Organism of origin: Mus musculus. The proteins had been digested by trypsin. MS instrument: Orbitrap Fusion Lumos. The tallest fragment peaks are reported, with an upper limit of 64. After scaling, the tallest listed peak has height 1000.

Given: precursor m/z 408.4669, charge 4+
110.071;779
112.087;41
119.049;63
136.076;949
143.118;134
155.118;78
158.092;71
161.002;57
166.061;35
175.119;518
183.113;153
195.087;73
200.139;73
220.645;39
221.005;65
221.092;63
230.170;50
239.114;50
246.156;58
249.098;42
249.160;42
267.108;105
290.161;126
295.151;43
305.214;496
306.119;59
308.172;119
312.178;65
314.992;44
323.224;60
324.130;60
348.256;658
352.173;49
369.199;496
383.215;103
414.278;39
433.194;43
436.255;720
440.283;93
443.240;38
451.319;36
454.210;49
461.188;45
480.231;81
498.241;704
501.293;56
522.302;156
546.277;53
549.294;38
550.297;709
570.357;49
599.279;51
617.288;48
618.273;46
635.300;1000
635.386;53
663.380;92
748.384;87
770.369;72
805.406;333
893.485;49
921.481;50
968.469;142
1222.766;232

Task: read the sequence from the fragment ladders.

Precursor (4+) at m/z 408.4669: neutral mass 1629.838 Da.

The y ladder begins at 19.018 (water plus a proton) and is read from the C-terminus:
y1 175.119: +156.101 = R
y2 312.178: +137.059 = H
y3 369.199: +57.021 = G
y4 498.241: +129.042 = E
y5 635.300: +137.059 = H
y6 748.384: +113.084 = L/I
y7 805.406: +57.022 = G
y8 968.469: +163.063 = Y
Subtract the last y ion from the whole peptide (MH+): 662.38 = residues not identified by this step

b series, read from the N-terminus, starting from a proton (1.007):
b1 436.255: +435.248 = M with the terminal +304.21
b2 550.297: +114.042 = N
b3 663.380: +113.083 = L/I

Matched peptide: (tmtpro)-MNLYGLHEGHR. Calculated mass: 1629.837 Da. Caveat: nothing in these steps tells L from I.

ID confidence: 99%
Fragment ions: 175.12: y1; 312.18: y2; 369.20: y3; 498.24: y4; 635.30: y5; 748.38: y6; 805.41: y7; 968.47: y8; 436.26: b1; 550.30: b2; 663.38: b3; 158.09: y1-NH3; 295.15: y2-NH3; 352.17: y3-NH3; 480.23: y4-H2O; 617.29: y5-H2O; 618.27: y5-NH3; 522.30: a2; 635.39: a3; 195.09: int(GH); 221.09: int(YG); 239.11: int(HE-CO); 249.10: int(HE-H2O); 267.11: int(HE); 306.12: int(HEG-H2O); 308.17: int(GLH); 324.13: int(HEG); 461.19: int(HEGH); 110.07: imm(H); 112.09: imm(R-NH3); 136.08: imm(Y); 305.21: intact tag